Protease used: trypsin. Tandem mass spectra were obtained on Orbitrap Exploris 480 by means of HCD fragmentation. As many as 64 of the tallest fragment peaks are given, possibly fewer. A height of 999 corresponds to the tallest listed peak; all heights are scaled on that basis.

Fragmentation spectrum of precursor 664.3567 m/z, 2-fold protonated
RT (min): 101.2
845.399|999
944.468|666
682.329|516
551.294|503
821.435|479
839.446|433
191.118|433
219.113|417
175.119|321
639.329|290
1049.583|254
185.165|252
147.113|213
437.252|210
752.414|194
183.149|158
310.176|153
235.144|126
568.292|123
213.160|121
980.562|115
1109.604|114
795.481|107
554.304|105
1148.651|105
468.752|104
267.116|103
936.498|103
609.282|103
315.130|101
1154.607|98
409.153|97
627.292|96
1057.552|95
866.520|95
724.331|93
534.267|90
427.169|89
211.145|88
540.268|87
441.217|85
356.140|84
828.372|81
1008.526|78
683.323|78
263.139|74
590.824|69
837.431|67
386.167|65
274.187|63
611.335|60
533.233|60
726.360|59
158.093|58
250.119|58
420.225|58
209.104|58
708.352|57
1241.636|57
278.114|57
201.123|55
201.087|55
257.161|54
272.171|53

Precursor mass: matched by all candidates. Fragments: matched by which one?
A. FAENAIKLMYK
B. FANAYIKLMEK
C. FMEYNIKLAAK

Which one? A, FAENAIKLMYK.

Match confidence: near certain, 99%
Marked peaks: 147.113: y1, 191.118: a2, 219.113: b2, 310.176: y2, 441.217: y3, 533.233: b5, 554.304: y4, 590.824: y10++, 795.481: y6, 866.520: y7, 980.562: y8, 1109.604: y9